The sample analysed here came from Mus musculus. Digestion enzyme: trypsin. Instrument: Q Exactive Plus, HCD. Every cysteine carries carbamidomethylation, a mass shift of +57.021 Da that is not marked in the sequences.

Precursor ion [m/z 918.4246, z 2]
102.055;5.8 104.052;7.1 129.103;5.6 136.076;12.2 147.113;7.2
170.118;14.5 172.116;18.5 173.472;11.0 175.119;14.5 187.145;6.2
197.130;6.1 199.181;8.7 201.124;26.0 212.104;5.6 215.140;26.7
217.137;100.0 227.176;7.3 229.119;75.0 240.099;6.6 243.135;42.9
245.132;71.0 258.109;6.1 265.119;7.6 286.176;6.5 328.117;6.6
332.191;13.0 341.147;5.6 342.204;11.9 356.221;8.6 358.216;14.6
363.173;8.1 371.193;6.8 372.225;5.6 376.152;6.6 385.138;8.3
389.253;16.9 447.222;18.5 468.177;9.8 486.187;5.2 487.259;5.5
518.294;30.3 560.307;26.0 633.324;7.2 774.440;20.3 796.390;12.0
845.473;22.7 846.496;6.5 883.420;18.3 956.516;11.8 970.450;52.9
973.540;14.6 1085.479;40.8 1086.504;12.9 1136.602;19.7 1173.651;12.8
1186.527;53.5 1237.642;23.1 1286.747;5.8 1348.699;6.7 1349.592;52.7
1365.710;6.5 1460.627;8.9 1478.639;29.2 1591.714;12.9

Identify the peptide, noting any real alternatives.
MLLEYTDSSYDEK(hib)R
Probability: 90%

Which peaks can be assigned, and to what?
[(102.055, "immonium E"), (104.052, "immonium M"), (136.076, "immonium Y"), (175.119, "y1"), (199.181, "internal-LL-28"), (215.140, "internal-LE-28"), (217.137, "a2"), (227.176, "internal-LL"), (243.135, "internal-LE"), (245.132, "b2"), (265.119, "internal-YT"), (356.221, "internal-LLE"), (358.216, "b3"), (372.225, "y2-17"), (389.253, "y2"), (487.259, "b4"), (518.294, "y3"), (633.324, "y4"), (796.390, "y5"), (883.420, "y6"), (970.450, "y7"), (1085.479, "y8"), (1186.527, "y9"), (1349.592, "y10"), (1460.627, "y11-18"), (1478.639, "y11"), (1591.714, "y12")]

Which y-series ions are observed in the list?
y1, y2, y3, y4, y5, y6, y7, y8, y9, y10, y11 and y12.

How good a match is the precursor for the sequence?
Calc. m/z 918.4220, error +2.8 ppm.

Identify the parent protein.
Glutathione S-transferase Mu 1 (Gstm1, P10649), residues 19 to 32.